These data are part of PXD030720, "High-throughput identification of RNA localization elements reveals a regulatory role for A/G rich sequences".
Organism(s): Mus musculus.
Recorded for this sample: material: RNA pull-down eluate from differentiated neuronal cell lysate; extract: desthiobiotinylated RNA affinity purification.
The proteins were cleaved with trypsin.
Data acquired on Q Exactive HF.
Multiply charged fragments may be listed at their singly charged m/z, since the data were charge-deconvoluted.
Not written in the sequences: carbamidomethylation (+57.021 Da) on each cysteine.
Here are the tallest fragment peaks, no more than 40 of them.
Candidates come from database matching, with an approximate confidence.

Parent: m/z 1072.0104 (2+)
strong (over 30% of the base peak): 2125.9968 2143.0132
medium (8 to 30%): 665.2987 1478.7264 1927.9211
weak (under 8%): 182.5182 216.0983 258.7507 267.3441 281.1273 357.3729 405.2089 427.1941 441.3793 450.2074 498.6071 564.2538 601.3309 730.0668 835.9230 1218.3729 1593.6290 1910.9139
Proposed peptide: SQPNHTPSGPPGPSSNPVSNGK
Confidence: very likely, 90%
Competing matches: none found
Modifications: none
Calculated mass: 2142.0090 Da
Mass error: -1.3 ppm
Intensity explained: 79%
Bonds covered: 6 of 21
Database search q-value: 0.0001
Source protein: SOSS complex subunit B1 (Nabp2, Q8R2Y9)
Protein positions: 183-204
Species: Mus musculus
Observed mass: 2142.006 Da
Order taken from the database: S1-Q2, P3-N4, P7-N16, P17-V18, S19-K22
Assignments: 216.0983 is b2; 405.2089 is y4; 427.1941 is b4; 450.2074 is internal-PNHT; 564.2538 is b5; 601.3309 is y6; 665.2987 is b6; 1478.7264 is y16; 1910.9139 is y20-NH3; 1927.9211 is y20; 2143.0132 is prec